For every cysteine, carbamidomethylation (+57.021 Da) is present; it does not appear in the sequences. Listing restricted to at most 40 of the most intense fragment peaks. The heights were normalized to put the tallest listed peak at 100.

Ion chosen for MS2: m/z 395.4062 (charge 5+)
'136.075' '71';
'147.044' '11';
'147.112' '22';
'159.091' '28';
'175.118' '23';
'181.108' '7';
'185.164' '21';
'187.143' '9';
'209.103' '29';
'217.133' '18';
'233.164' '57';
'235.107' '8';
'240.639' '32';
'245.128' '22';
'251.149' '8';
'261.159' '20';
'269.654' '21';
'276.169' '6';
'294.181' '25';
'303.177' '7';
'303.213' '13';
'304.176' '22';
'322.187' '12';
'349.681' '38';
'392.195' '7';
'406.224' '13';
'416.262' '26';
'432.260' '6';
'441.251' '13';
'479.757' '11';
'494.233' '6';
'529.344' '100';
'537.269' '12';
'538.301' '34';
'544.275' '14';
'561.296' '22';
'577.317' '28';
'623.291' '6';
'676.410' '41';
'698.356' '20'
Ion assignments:
136.075: Y immonium
538.301: y4
294.181: y2
147.112: y1
269.654: y4^2
441.251: y3
392.195: internal PFF
276.169: y2-18
Candidates, best first:
1. YDKNQNAHTIHLPFFK (confidence 90%)
Modifications: none
Share of listed intensity explained: 22%
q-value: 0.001
Neutral mass: 1971.995 Da

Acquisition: The sample was digested using trypsin.